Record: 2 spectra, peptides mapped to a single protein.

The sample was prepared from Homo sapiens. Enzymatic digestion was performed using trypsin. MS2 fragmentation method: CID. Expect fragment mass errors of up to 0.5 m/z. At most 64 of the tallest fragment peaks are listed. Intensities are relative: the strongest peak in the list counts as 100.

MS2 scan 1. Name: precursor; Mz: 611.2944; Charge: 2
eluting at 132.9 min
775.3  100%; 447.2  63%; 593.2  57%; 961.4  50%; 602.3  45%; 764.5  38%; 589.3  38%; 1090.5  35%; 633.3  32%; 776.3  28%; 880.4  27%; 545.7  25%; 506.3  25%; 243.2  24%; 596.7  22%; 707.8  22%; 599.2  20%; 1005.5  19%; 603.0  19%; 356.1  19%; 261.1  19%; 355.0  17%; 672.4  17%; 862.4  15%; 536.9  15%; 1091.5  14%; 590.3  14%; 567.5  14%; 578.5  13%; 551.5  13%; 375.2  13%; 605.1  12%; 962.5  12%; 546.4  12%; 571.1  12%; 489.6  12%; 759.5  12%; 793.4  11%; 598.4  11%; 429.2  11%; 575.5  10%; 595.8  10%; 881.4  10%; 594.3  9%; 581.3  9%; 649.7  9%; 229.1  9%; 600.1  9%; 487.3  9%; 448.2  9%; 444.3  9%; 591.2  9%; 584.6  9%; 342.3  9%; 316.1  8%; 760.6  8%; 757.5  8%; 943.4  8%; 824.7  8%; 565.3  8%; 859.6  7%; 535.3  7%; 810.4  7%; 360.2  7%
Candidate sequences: {"VEISC(+57.02)WSVEL": "very strong"}
Fragment assignments: 261.1 (y2); 360.2 (y3); 447.2 (y4); 633.3 (y5); 793.4 (y6); 880.4 (y7); 229.1 (b2); 342.3 (b3); 429.2 (b4); 589.3 (b5); 775.3 (b6); 862.4 (b7); 961.4 (b8); 1090.5 (b9); 243.2 (y2-H2O); 943.4 (b8-H2O); 602.3 (precursor-H2O++); 448.2 (y4 13C); 590.3 (b5 13C); 776.3 (b6 13C); 881.4 (y7 13C); 962.5 (b8 13C); 1091.5 (b9 13C)

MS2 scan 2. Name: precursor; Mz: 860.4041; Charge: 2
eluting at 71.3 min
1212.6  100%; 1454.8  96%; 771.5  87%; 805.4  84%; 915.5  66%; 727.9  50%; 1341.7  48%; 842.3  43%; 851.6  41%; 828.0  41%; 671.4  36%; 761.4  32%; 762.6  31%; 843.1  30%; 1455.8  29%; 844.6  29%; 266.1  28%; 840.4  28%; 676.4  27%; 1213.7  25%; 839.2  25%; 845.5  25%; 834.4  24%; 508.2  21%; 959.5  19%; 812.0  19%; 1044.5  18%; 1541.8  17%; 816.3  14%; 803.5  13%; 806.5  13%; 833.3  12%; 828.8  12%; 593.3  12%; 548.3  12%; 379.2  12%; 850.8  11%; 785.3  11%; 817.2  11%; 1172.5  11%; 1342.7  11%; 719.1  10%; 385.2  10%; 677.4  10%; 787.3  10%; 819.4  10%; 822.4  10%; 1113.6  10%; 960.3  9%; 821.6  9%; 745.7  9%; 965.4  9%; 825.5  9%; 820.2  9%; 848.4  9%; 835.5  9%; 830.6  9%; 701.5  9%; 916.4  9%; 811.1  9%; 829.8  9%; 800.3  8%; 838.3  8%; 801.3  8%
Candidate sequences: {"RLDYQEGPPGVEISC(+57.02)": "very strong"}
Fragment assignments: 266.1 (y2); 379.2 (y3); 508.2 (y4); 761.4 (y7); 915.5 (y9); 1044.5 (y10); 1172.5 (y11); 385.2 (b3); 548.3 (b4); 676.4 (b5); 805.4 (b6); 959.5 (b8); 1113.6 (b10); 1212.6 (b11); 1341.7 (b12); 671.4 (b12++); 1454.8 (b13); 727.9 (b13++); 1541.8 (b14); 771.5 (b14++); 840.4 (y8-H2O); 787.3 (b6-H2O); 834.4 (a7); 851.6 (precursor-H2O++); 677.4 (b5 13C); 806.5 (b6 13C); 916.4 (y9 13C); 960.3 (b8 13C); 1213.7 (b11 13C); 1342.7 (b12 13C); 1455.8 (b13 13C)

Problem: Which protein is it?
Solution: Inter-alpha-trypsin inhibitor heavy chain H4 (ITIH4, Q14624).

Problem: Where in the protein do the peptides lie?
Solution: RLDYQEGPPGVEISC (911-925), VEISCWSVEL (921-930).

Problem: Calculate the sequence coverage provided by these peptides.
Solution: In residues: 20 of 930, or 2%.